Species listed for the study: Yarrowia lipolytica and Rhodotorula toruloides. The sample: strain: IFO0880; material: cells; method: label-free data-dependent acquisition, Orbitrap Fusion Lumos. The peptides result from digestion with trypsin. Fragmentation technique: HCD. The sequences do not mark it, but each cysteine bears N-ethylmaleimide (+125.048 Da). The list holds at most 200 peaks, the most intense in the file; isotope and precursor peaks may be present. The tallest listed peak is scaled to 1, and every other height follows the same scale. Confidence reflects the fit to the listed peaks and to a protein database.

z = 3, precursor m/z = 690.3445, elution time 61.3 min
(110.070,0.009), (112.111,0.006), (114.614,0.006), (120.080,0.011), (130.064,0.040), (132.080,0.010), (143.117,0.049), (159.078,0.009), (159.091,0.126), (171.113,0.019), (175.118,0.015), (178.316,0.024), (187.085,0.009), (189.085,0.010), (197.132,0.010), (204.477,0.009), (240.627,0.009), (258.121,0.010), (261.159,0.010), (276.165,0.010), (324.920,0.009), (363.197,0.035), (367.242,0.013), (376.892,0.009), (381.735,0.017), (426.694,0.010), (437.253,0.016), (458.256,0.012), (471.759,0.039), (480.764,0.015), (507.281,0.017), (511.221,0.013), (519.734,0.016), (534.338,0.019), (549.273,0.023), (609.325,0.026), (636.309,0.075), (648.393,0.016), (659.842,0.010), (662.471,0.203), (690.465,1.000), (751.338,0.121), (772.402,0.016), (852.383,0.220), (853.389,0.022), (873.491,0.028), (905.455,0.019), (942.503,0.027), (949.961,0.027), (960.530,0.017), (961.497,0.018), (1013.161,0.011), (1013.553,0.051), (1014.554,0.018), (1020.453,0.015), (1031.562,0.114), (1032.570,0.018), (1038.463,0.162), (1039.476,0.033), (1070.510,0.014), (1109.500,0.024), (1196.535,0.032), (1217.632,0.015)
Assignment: AVLLHGGPQSAWTDSWSTR (prob. 0.99)
PTMs: none
Molecular formula: C92H137N27O28
Calculated monoisotopic mass: 2068.0126 Da
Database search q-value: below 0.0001
Measured neutral mass: 2068.012 Da
Termini: one end was not made by the enzyme
Order not fixed by the main ion series: A1-V2, L3-H5, G6-Q9
Fragment assignments: 175.118: y(1) | 276.165: y(2) | 363.197: y(3) | 549.273: y(4) | 636.309: y(5) | 751.338: y(6) | 852.383: y(7) | 426.694: y(7)^2+ | 1038.463: y(8) | 519.734: y(8)^2+ | 1109.500: y(9) | 1196.535: y(10) | 949.961: y(17)^2+ | 171.113: b(2) | 534.338: b(5) | 873.491: b(9) | 437.253: b(9)^2+ | 960.530: b(10) | 480.764: b(10)^2+ | 1031.562: b(11) | 1217.632: b(12) | 609.325: b(12)^2+ | 659.842: b(13)^2+ | 1020.453: y(8)-H2O | 511.221: y(8)-NH3^2+ | 942.503: b(10)-H2O | 471.759: b(10)-H2O^2+ | 1013.553: b(11)-H2O | 507.281: b(11)-H2O^2+ | 143.117: a(2) | 159.078: internal-SA | 189.085: internal-ST | 258.121: internal-AW | 110.070: Imm-H | 159.091: Imm-W | 853.389: y(7) isotope | 1014.554: b(11)-H2O isotope | 1032.570: b(11) isotope